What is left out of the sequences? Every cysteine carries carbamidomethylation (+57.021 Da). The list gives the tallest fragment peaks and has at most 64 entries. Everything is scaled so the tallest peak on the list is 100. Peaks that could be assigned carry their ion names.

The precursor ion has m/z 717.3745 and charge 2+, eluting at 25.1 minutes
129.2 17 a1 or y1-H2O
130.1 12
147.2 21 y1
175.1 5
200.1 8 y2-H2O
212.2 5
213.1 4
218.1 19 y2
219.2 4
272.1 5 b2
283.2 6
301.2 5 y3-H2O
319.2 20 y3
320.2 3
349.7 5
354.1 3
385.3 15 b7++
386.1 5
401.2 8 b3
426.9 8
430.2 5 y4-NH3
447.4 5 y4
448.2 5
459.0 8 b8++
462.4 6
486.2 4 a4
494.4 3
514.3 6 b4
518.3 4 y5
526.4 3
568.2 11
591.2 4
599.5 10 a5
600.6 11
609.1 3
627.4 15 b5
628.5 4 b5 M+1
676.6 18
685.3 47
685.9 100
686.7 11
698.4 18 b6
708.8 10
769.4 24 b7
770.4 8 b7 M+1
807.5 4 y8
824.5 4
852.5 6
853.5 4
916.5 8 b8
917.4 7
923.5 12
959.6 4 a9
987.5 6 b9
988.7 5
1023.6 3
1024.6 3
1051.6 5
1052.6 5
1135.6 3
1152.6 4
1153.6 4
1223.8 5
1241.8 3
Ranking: {"RDEIIAAM(ox)AQTAK": "99%"}
Modified residues: oxidation on M8
Monoisotopic mass: 1432.7344 Da
Precursor error: +0.0 ppm
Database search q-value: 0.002
Organism: Mycolicibacterium smegmatis
Measured neutral mass: 1432.734 Da
Residues the ladder does not order: R1-D2

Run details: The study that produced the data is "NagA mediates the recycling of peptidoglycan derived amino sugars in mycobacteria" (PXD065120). The sample originates from Mycolicibacterium smegmatis. Digestion protease: trypsin. Spectra were acquired on Orbitrap Fusion. Fragment masses are of low resolution, good to about 0.5 m/z.